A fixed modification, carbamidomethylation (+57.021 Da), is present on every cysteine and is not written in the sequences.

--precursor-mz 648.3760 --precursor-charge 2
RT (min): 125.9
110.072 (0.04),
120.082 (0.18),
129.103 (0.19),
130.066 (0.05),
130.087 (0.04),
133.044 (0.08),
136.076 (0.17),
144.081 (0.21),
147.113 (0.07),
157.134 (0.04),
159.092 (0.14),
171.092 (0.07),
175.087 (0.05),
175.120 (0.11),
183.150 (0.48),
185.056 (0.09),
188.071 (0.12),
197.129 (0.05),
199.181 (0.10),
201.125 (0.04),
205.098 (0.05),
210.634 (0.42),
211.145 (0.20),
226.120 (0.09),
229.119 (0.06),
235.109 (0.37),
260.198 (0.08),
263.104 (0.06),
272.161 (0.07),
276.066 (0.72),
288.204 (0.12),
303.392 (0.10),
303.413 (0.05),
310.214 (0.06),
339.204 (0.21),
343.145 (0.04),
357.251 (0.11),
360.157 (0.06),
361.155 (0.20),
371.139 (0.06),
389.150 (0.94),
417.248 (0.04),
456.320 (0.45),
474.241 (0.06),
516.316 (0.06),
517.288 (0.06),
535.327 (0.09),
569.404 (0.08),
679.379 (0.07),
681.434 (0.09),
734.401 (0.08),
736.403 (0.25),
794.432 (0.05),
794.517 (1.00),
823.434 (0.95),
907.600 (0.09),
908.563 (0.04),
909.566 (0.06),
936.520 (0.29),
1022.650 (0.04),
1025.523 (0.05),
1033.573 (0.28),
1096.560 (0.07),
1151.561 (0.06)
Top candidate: CDLIPQLPVIK 99%
Elemental formula: C59H102N14O16S | Calculated mass: 1294.7319 Da | Mass error: +4.3 ppm | Share of listed intensity explained: 41% | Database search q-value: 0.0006 | Taxon: Drosophila melanogaster
Peak identities:
| m/z | ion |
|---|---|
| 129.103 | y(1)-H2O |
| 130.087 | y(1)-NH3 |
| 133.044 | a(1) |
| 147.113 | y(1) |
| 260.198 | y(2) |
| 276.066 | b(2) |
| 310.214 | LPV internal |
| 339.204 | IPQ internal |
| 361.155 | a(3) |
| 371.139 | b(3)-H2O |
| 389.150 | b(3) |
| 456.320 | y(4) |
| 535.327 | PQLPV internal |
| 569.404 | y(5) |
| 794.517 | y(7) |
| 907.600 | y(8) |

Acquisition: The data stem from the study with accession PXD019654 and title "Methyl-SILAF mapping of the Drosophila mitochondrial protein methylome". Organism of origin: Drosophila melanogaster. Proteolysis: trypsin. Precursors were fragmented using HCD.